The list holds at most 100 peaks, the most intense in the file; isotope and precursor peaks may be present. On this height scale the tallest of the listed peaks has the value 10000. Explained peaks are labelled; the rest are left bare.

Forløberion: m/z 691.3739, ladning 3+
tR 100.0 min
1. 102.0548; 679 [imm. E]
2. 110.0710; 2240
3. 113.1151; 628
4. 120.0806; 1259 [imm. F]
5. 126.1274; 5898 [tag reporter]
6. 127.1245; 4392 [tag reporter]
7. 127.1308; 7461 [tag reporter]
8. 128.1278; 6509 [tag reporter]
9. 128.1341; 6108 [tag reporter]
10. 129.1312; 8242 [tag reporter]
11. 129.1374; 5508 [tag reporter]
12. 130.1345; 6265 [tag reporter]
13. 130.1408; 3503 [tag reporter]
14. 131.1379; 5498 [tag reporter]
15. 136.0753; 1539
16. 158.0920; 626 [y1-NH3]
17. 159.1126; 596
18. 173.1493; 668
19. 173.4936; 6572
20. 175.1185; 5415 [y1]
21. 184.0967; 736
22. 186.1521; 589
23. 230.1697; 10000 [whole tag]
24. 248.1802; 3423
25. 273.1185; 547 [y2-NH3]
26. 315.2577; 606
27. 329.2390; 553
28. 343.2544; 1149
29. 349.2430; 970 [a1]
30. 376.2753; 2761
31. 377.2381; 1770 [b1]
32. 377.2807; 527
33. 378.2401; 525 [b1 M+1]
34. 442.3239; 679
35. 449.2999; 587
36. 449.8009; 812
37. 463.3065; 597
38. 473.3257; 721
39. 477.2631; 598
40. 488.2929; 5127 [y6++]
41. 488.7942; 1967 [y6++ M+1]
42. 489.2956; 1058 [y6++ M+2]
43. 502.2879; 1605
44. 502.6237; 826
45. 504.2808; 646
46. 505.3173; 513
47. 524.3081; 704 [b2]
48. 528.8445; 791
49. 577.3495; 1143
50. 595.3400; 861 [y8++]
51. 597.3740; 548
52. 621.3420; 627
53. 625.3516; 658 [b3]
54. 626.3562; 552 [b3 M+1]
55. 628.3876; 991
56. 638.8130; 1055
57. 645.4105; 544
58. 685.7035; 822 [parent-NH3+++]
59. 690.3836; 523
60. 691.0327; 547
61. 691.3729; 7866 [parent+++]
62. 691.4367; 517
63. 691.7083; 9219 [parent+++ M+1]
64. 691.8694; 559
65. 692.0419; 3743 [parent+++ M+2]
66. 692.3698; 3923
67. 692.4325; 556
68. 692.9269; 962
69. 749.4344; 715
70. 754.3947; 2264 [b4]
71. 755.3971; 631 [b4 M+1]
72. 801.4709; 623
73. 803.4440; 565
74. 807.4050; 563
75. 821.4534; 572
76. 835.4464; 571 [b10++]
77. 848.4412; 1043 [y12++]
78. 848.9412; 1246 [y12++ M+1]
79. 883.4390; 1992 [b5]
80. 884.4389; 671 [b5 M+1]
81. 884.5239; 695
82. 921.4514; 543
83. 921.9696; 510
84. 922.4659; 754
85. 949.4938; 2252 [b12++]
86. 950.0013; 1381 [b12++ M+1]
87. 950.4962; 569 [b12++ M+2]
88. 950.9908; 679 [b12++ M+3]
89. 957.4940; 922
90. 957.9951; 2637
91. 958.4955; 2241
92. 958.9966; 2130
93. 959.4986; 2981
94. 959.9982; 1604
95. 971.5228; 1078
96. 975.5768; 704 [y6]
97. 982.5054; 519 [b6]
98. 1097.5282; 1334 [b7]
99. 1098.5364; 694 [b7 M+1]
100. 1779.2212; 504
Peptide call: (+229.16)-FFTEEVDSQK(+229.16)IDR
Confidence: very strong, 99%
Calculated monoisotopic mass: 2071.0992 Da
Mass error: +0.3 ppm
Intensity explained: 67%
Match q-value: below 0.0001
Precursor neutral mass: 2071.100 Da
Order taken from the database: S8-K10, I11-D12

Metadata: The sample was obtained from Sus scrofa domesticus. Recorded for this sample: strain: Large White; material: myocardial tissue. Cleavage enzyme: trypsin. MS instrument: Orbitrap Fusion | fragmentation: HCD.